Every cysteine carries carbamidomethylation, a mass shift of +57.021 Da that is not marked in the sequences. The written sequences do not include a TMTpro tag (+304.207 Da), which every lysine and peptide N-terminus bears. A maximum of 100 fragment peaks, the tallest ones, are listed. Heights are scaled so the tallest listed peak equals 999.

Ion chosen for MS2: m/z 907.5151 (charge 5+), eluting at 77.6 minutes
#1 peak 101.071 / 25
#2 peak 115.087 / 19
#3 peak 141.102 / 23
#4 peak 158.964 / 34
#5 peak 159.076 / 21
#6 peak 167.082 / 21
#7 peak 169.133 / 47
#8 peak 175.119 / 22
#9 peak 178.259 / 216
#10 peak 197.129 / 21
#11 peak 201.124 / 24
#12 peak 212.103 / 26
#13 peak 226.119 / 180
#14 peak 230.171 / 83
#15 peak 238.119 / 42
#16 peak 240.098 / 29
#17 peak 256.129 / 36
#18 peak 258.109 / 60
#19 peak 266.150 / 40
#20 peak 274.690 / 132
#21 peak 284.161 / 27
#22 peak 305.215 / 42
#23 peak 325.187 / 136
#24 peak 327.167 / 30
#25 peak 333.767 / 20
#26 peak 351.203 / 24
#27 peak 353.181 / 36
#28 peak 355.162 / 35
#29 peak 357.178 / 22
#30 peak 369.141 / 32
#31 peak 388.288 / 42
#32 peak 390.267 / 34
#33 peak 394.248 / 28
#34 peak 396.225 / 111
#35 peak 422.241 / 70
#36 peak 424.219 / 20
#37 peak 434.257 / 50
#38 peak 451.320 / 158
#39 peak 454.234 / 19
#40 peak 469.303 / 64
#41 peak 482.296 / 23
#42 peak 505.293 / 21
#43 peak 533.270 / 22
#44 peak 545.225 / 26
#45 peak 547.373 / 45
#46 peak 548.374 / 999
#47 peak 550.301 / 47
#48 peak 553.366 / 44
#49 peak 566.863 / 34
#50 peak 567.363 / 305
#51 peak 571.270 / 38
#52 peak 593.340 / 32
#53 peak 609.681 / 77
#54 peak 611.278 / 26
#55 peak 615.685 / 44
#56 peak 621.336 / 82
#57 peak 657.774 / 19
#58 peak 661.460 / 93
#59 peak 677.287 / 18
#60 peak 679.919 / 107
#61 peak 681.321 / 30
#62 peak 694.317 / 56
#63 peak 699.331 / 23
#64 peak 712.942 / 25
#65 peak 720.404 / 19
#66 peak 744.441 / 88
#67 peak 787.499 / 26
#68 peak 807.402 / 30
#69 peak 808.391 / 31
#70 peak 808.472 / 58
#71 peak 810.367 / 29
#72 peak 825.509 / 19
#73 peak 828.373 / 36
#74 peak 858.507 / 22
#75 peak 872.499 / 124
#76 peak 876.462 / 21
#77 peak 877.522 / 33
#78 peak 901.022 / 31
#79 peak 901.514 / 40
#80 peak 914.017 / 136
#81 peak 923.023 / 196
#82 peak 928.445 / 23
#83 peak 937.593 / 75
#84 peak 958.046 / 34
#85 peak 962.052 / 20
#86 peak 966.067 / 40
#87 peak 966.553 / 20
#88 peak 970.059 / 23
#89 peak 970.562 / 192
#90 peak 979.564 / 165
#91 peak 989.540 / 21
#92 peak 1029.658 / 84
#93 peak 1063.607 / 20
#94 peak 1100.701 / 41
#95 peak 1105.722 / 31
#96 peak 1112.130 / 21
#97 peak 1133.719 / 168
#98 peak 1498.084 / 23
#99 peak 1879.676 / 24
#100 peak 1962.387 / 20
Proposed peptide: EAKPVPQEQQTLPSVSAEQEVPQPVQAPASLLPK [0.99]
Intensity explained: 72%
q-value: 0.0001
From protein: Uncharacterized protein C1orf198 homolog (Q8C3W1)
Organism: Mus musculus
Measured neutral mass: 4532.539 Da
Peak annotations:
Q immonium: 101.071
internal SA: 159.076
internal PV-CO: 169.133
internal PV: 197.129
internal SL: 201.124
internal PQ: 226.119
internal PAS-H2O: 238.119
internal QE-H2O: 240.098
internal PAS: 256.129
internal QE: 258.109
internal PSV-H2O: 266.150
y2^2: 274.690
internal PSV: 284.161
tag ion: 305.215
internal VPQ: 325.187
internal APAS: 327.167
internal PQE: 355.162
internal QEV: 357.178
internal PVQA: 396.225
internal PVPQ: 422.241
b1: 434.257
y1: 451.320
internal VPQE: 454.234
b3^2: 469.303
internal PASLL: 482.296
b2: 505.293
y2: 548.374
internal PQPVQ: 550.301
b5^2: 567.363
internal PSVSAE: 571.270
internal PQEQQ: 611.278
internal PQPVQA: 621.336
y3: 661.460
b7^2: 679.919
y11^2: 712.942
b8^2: 744.441
b9^2: 808.472
b10^2: 872.499
b11-H2O^2: 914.017
b11^2: 923.023
b3: 937.593
b12-H2O^2: 970.562
b12^2: 979.564
y7: 1029.658
y8: 1100.701
a5: 1105.722
b15-H2O^2: 1112.130
b5: 1133.719

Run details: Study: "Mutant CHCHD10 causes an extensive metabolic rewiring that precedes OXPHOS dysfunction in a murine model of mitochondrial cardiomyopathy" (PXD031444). Sample: Mus musculus. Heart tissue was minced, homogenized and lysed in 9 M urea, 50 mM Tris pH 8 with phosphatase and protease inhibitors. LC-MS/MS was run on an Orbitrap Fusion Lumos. The sample: material: heart. Proteolytic enzyme: trypsin. Note that the data were acquired on Orbitrap Fusion Lumos with HCD fragmentation.